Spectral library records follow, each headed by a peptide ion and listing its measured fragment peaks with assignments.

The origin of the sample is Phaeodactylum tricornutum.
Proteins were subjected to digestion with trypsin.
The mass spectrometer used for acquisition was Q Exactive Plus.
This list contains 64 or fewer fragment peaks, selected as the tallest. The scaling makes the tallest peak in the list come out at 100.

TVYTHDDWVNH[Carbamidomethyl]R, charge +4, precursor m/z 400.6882
> m/z 111.074, intensità 5
> m/z 112.087, intensità 4 <immonium R-NH3>
> m/z 115.086, intensità 3
> m/z 119.048, intensità 4
> m/z 120.080, intensità 17
> m/z 128.107, intensità 6
> m/z 129.102, intensità 63
> m/z 130.056, intensità 4
> m/z 130.065, intensità 7
> m/z 130.086, intensità 20
> m/z 136.075, intensità 100 <immonium Y>
> m/z 141.065, intensità 5
> m/z 142.459, intensità 3
> m/z 143.117, intensità 12
> m/z 147.112, intensità 22
> m/z 155.117, intensità 8
> m/z 158.092, intensità 4 <y1-NH3+>
> m/z 159.076, intensità 6
> m/z 159.091, intensità 19 <immonium W>
> m/z 165.068, intensità 4
> m/z 167.092, intensità 15
> m/z 169.096, intensità 7
> m/z 173.128, intensità 79 <a2+>
> m/z 175.118, intensità 41 <y1+>
> m/z 181.095, intensità 4
> m/z 185.164, intensità 6
> m/z 187.143, intensità 8
> m/z 192.101, intensità 16
> m/z 197.128, intensità 6
> m/z 199.106, intensità 4
> m/z 201.123, intensità 6 <b2+>
> m/z 204.133, intensità 22
> m/z 225.098, intensità 5 <internal HD-CO>
> m/z 235.142, intensità 8
> m/z 237.123, intensità 6
> m/z 239.113, intensità 8 <internal TH>
> m/z 253.092, intensità 17 <internal HD>
> m/z 261.153, intensità 3
> m/z 292.103, intensità 3
> m/z 303.202, intensità 8
> m/z 309.129, intensità 5 <internal NH[Carbamidomethyl]>
> m/z 341.224, intensità 5
> m/z 352.167, intensità 4 <y2-NH3+>
> m/z 368.119, intensità 5 <internal HDD>
> m/z 369.197, intensità 7 <y2+>
> m/z 379.173, intensità 4 <y8+++>
> m/z 385.202, intensità 3
> m/z 418.994, intensità 5
> m/z 444.225, intensità 4
> m/z 446.269, intensità 4
> m/z 466.214, intensità 4 <y3-NH3+>
> m/z 483.239, intensità 33 <y3+>
> m/z 499.724, intensità 5 <y7++>
> m/z 536.788, intensità 6
> m/z 540.293, intensità 4
> m/z 568.251, intensità 7 <y8++>
> m/z 582.310, intensità 5 <y4+>
> m/z 590.288, intensità 3
> m/z 632.236, intensità 4
> m/z 632.353, intensità 6
> m/z 768.383, intensità 11 <y5+>
> m/z 883.414, intensità 4 <y6+>
> m/z 884.415, intensità 5
> m/z 998.444, intensità 6 <y7+>
Posterior probability: 90%